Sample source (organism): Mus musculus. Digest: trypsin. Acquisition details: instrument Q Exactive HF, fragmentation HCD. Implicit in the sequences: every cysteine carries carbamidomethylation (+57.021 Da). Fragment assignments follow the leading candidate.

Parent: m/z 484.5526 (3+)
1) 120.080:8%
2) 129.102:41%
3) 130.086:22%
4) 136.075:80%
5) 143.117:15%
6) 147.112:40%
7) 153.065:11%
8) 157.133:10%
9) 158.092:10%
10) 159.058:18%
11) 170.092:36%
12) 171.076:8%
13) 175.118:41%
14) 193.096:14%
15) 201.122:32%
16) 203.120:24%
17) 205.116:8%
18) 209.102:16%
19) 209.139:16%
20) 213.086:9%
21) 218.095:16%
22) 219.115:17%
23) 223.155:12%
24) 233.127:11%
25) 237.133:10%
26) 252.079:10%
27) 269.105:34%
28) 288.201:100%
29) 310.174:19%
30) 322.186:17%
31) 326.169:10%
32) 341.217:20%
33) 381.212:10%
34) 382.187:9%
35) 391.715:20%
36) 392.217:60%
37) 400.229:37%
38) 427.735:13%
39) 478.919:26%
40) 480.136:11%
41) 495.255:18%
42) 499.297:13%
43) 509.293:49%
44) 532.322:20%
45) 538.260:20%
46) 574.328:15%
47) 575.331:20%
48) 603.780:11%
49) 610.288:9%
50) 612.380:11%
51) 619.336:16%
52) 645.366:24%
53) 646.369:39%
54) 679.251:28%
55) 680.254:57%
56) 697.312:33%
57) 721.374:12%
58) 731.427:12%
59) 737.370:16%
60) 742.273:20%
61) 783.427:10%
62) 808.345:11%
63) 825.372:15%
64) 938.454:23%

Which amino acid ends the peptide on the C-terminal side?
Lysine (K)

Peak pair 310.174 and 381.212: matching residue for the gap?
They sit 71.038 apart, and that matches alanine (A) (residue mass 71.037).

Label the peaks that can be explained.
129.102 (y1-H2O), 130.086 (y1-NH3), 136.075 (Y immonium), 147.112 (y1), 218.095 (a2), 310.174 (y2), 381.212 (y3), 382.187 (int(MHI)), 495.255 (y4), 538.260 (y9^2), 603.780 (y10^2), 697.312 (y6), 808.345 (y7-NH3), 825.372 (y7), 938.454 (y8)

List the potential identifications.
NMMHIQSDNAYK 99%

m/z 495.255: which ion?
m/z 495.255 corresponds to y4, i.e. the last 4 residues (NAYK), charge 1+.

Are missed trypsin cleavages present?
Zero missed sites.